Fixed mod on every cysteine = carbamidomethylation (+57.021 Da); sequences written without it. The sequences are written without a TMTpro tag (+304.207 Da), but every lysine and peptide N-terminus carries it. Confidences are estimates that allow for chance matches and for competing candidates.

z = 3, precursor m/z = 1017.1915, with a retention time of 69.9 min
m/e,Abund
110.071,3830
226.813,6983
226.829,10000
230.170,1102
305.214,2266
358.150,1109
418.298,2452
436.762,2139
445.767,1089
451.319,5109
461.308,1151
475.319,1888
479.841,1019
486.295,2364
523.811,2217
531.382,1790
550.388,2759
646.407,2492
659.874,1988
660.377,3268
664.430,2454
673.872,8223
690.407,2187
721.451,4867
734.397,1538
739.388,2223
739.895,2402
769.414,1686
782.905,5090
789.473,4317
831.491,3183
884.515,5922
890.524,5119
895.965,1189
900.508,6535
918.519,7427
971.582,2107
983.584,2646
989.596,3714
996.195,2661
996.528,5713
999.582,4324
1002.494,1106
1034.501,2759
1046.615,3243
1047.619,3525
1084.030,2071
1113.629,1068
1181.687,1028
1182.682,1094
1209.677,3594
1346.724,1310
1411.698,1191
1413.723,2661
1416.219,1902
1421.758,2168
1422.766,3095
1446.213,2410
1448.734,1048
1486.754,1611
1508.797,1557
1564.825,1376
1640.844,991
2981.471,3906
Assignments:
y1 +K	451.319
y2 +V	550.388
y3 +N	664.430
y4 +G	721.451
y5 +Y	884.515
y6 +V	983.584
b2 +GL	475.319
b4 +TN	690.407
b5 +V	789.473
b6 +T	890.524
b7 +V	989.596
b8 +G	1046.615
b9 +Y	1209.677
b10 +H	1346.724
b10²⁺	673.872
b11²⁺ +M	739.388
b12 +S	1564.825
b12²⁺	782.905
b14²⁺ +PE	895.965
y10-CH4SO	1421.758
y11-CH4SO	1508.797
b7-H2O	971.582
a9	1181.687
GYH internal	358.150
imm(H)	110.071
cleaved tag	305.214
b11²⁺ 13C	739.895
b8 13C	1047.619
a9 13C	1182.682
y10-CH4SO 13C	1422.766
Ranking:
1. GLTNVTVGYHMSPEM[+15.9949]EVYGNVK 0.98
Modifications: oxidation on M15
Chemical formula: C122[13C]14H215N29[15N]4O41S2
Precursor error: -0.6 ppm
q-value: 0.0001
From protein: Major outer membrane protein (Bd0427, Q6MQN4)
Precursor neutral mass: 3048.553 Da
Residues the ladder does not order: G1-L2, T3-N4, P13-E14, M15-E16

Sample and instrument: Organism of origin: Bdellovibrio bacteriovorus HD100. The study measures the proteome of the predatory bacterium Bdellovibrio bacteriovorus HD100 across its whole predatory life cycle on Escherichia coli K-12 MG1655 prey, sampling from 15 min to 7 h after mixing, plus attack-phase predator and prey-only controls. Each biological replicate (five in total) was TMTpro 18-plex labelled with a pooled reference, then fractionated at high pH before LC-MS/MS. Recorded for this sample: strain: HD100 and K-12 MG1655; material: cell pellet; genotype: wild type; medium: Ca/HEPES buffer. Protease used: trypsin. The instrument in this experiment was Orbitrap Fusion Lumos.